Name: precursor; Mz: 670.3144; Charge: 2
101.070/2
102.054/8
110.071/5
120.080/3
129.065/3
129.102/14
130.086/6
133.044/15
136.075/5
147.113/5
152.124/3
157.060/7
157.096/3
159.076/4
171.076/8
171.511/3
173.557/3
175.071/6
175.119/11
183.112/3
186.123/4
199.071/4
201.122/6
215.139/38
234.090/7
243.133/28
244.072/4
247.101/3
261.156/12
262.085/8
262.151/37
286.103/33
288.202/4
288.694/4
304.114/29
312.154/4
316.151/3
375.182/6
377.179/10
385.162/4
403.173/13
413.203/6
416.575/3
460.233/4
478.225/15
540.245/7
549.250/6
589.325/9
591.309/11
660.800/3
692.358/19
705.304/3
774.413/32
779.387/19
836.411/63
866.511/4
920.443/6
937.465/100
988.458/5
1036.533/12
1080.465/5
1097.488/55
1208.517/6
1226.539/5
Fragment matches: y1 +R = 175.119, y2 +S = 262.151, y3 +D = 377.179, y4 +T = 478.225, y5 +L = 591.309, y6 +T = 692.358, y7 +S = 779.387, y8 +G = 836.411, y9 +T = 937.465, y10 +C[Carbamidomethyl] = 1097.488, y10^2+ = 549.250, y11 +E = 1226.539, b2 +LE = 243.133, y9-NH3 = 920.443, y9-H2O^2+ = 460.233, y10-NH3 = 1080.465, y10-H2O^2+ = 540.245, y11-H2O = 1208.517, a2 = 215.139, internal TG = 159.076, internal C[Carbamidomethyl]T-CO = 234.090, internal C[Carbamidomethyl]T = 262.085, internal TDS-H2O = 286.103, internal TDS = 304.114, Imm-E = 102.054, Imm-C(cam) = 133.044
Call: LEC[Carbamidomethyl]TGSTLTDSR (prob. 0.99)
PTMs: carbamidomethylation on C3
Formula: C52H90N16O23S
Precursor error: +4.3 ppm
Share of listed intensity explained: 71%
Protein: Alanyl-tRNA synthetase-related protein (VC_0764, Q9KTW6)
Organism: Vibrio cholerae
Observed mass: 1338.614 Da
Order not fixed by the main ion series: none

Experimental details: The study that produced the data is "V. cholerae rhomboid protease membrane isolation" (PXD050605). Organism: Vibrio cholerae O1 biovar El Tor str. N16961. Conditions of this sample: strain: N16961; material: membrane fraction; fraction: gel band 10. enzyme=trypsin. Mass spectrometer used: Orbitrap Fusion Lumos.